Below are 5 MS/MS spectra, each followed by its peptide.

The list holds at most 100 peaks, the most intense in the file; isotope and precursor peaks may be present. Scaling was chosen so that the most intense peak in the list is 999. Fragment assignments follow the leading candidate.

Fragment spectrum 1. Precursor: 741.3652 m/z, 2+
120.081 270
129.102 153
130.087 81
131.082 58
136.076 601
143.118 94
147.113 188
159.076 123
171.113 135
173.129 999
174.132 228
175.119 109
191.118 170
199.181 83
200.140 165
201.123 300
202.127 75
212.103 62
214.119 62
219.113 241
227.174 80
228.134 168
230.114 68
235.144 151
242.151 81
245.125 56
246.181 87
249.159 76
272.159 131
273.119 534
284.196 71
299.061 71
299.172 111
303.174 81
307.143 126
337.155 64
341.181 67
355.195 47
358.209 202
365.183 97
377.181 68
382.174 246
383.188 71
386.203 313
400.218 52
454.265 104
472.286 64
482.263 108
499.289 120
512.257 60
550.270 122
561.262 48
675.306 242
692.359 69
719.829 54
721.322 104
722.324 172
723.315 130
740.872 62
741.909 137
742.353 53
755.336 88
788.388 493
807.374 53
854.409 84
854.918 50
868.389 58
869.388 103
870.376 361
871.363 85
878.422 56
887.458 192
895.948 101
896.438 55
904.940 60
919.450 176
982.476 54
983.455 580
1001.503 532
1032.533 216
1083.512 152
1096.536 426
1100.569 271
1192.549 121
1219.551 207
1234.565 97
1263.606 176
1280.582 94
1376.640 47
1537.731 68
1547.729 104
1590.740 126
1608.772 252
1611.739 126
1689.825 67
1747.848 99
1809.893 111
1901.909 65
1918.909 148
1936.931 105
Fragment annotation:
120.081	imm. F
129.102	y1-H2O
130.087	y1-NH3
131.082	a2
147.113	y1
159.076	b2
200.140	y2-H2O
201.123	y2-NH3
202.127	y2-NH3 isotope
245.125	a3
273.119	b3
299.172	internal-ANI
358.209	a4
365.183	y3
386.203	b4
482.263	b5-NH3
499.289	b5
512.257	y4
755.336	y6
870.376	y7
919.450	y8-CH4SO
983.455	y8
1032.533	y9-CH4SO
1096.536	y9
First choice: SANILLDENFM(ox)AK
Reliability: firm, 99%
Mass error: -4.9 ppm
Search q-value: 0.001
Observed mass: 1480.716 Da

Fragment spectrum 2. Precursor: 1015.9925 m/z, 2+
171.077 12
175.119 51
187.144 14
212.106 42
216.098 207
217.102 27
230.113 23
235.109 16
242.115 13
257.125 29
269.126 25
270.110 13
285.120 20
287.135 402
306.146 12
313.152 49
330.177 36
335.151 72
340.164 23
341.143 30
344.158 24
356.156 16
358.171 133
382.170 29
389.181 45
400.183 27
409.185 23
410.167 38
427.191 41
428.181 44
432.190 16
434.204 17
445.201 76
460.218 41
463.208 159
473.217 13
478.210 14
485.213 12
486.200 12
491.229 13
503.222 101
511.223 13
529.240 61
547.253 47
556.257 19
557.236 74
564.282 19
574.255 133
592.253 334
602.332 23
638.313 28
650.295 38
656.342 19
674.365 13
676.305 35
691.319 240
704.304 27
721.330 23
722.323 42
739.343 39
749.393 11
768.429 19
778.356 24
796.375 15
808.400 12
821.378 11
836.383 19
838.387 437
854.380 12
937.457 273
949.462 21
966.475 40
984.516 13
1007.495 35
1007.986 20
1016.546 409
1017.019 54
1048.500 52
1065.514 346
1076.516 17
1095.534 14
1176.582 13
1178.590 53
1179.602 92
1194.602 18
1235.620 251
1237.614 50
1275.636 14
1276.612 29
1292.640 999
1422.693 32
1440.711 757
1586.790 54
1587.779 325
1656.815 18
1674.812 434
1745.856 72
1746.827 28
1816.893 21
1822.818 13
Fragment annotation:
175.119	y1
216.098	b2
217.102	b2 isotope
230.113	internal-AAS
235.109	internal-SF
257.125	internal-NAA
269.126	b3-H2O
270.110	b3-NH3
287.135	b3
306.146	internal-ASF
330.177	a4
335.151	y2
340.164	b4-H2O
341.143	b4-NH3
344.158	internal-NAAS
358.171	b4
409.185	internal-FFGG
427.191	b5-H2O
428.181	b5-NH3
445.201	b5
463.208	y3
592.253	y4
638.313	y11-NH3++
691.319	y5
721.330	b7-H2O
739.343	b7
778.356	b8-H2O
838.387	y6
937.457	y7
966.475	b10
1065.514	y8
1076.516	b11-H2O
1178.590	y9
1235.620	y10
1292.640	y11
1422.693	b14-NH3
1586.790	y13
First choice: TNAASFFGGLQVFVEQC(cam)R
Reliability: firm, 99%
Mass error: +1.2 ppm
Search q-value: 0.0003
Observed mass: 2029.970 Da

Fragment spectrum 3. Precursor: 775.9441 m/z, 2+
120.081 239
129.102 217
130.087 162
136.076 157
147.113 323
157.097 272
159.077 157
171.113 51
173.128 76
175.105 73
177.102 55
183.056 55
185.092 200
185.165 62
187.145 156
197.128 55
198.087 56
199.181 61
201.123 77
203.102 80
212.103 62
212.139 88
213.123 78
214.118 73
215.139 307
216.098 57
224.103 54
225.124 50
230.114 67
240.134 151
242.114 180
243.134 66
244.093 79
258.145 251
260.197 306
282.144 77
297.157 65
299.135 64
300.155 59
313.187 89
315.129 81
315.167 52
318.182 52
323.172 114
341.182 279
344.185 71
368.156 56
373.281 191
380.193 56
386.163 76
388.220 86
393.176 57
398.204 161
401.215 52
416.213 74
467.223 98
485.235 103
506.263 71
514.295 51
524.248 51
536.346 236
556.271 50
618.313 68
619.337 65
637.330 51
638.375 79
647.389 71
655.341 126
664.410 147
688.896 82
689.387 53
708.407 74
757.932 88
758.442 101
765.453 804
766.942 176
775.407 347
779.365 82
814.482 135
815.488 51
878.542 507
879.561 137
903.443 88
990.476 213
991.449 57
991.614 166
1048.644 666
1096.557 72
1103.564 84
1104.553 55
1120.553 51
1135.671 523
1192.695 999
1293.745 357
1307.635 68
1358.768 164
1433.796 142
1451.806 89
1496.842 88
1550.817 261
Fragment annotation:
129.102	a2
130.087	y1-NH3
136.076	imm. Y
147.113	y1
157.097	b2
159.077	internal-GT
171.113	internal-GL
185.092	internal-TT-H2O
187.145	internal-LT-CO
197.128	internal-LT-H2O
203.102	internal-TT
212.103	internal-TQ-H2O
215.139	internal-LT
230.114	internal-TQ
240.134	b3-H2O
258.145	b3
260.197	y2
315.167	internal-GSGL
341.182	b4-H2O
373.281	y3
388.220	a5
393.176	internal-TQY
398.204	b5-H2O
416.213	b5
485.235	b6-H2O
506.263	internal-LTQY
536.346	y4
638.375	y12-H2O++
655.341	b8-H2O
664.410	y5
688.896	y13-H2O++
689.387	y13-NH3++
765.453	y6
766.942	precursor-H2O++
878.542	y7
991.614	y8
1048.644	y9
1135.671	y10
1192.695	y11
1293.745	y12
1433.796	y14-H2O
1451.806	y14
First choice: VGTTGSGLLTQYLLK
Reliability: firm, 99%
Mass error: +1.3 ppm
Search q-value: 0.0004
Observed mass: 1549.874 Da

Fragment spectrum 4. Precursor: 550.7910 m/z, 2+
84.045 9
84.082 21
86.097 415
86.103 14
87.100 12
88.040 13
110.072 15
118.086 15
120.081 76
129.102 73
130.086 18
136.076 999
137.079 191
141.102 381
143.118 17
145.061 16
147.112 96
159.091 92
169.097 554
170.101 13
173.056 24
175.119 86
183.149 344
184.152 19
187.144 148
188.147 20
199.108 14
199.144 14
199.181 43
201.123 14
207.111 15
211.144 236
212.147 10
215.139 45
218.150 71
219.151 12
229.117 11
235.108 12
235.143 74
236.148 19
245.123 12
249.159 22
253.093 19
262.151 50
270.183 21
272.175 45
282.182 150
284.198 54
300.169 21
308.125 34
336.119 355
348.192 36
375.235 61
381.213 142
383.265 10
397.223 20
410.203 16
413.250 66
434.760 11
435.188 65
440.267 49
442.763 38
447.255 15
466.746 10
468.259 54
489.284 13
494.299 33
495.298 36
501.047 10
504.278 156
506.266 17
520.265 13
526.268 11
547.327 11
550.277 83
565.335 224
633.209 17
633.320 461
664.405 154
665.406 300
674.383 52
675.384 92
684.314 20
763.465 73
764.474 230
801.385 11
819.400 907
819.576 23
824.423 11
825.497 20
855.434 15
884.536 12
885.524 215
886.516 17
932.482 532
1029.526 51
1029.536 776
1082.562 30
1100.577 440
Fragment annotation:
84.045	imm. E-H2O
86.097	imm. L/I
87.100	imm. L/I isotope
141.102	a2
159.091	imm. W
169.097	b2
170.101	b2 isotope
175.119	y1
183.149	internal-PL-CO
184.152	internal-PL-CO isotope
201.123	internal-IS
211.144	internal-PL
212.147	internal-PL isotope
245.123	y2-NH3
262.151	y2
272.175	internal-LW-CO
282.182	b3
300.169	internal-LW
375.235	y3
397.223	internal-PLW
410.203	y6++
440.267	a4
466.746	y7++
468.259	b4
504.278	y4
506.266	y8-H2O++
526.268	internal-PLWE
633.320	y5
801.385	y6-H2O
819.400	y6
932.482	y7
1029.536	y8
1100.577	precursor
First choice: APLWEEISR
Reliability: firm, 99%
Mass error: +1.1 ppm
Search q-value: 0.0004
Observed mass: 1099.567 Da

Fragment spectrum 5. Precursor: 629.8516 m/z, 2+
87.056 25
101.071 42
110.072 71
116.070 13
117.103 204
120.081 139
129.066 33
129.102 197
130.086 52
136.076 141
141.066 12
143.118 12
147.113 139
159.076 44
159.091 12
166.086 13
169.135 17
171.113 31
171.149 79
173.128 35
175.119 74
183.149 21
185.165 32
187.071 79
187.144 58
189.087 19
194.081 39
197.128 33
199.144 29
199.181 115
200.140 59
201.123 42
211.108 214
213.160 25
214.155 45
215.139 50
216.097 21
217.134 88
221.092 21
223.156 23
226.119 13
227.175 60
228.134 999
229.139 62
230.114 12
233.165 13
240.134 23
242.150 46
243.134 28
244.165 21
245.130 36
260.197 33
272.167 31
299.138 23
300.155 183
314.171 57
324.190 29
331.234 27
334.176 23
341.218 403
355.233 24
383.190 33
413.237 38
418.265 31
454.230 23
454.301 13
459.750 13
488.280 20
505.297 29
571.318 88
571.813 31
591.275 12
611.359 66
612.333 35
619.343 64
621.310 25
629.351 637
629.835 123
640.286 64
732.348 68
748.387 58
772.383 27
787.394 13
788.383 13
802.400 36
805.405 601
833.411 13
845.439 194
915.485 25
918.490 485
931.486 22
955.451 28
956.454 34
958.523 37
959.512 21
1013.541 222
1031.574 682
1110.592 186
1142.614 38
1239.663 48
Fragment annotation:
87.056	imm. N
101.071	imm. Q
129.102	y1-H2O
130.086	y1-NH3
141.066	internal-SA-H2O
143.118	internal-LG-CO
147.113	y1
159.076	internal-SA
171.113	internal-LG
187.071	internal-GE
199.181	internal-LL-CO
200.140	a2
211.108	b2-NH3
214.155	internal-QL-CO
227.175	internal-LL
228.134	b2
229.139	b2 isotope
242.150	internal-QL
260.197	y2
300.155	internal-LGE
324.190	b3-NH3
331.234	y3
341.218	b3
355.233	internal-QLL
413.237	internal-LLGE
418.265	y4
454.301	b4
459.750	y9++
505.297	y5
571.318	y11-H2O++
619.343	y6
748.387	y7
787.394	y8-H2O
788.383	y8-NH3
805.405	y8
918.490	y9
1031.574	y10
1142.614	y11-NH3
First choice: VQLLGENSSALK
Reliability: firm, 99%
Mass error: -3.3 ppm
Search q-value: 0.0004
Observed mass: 1257.689 Da

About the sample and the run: This one is from Arabidopsis thaliana. The peptides come from proteins digested with trypsin. Spectra from Q Exactive HF. Where isotope peaks gave a fragment's charge, it was converted to its singly charged m/z.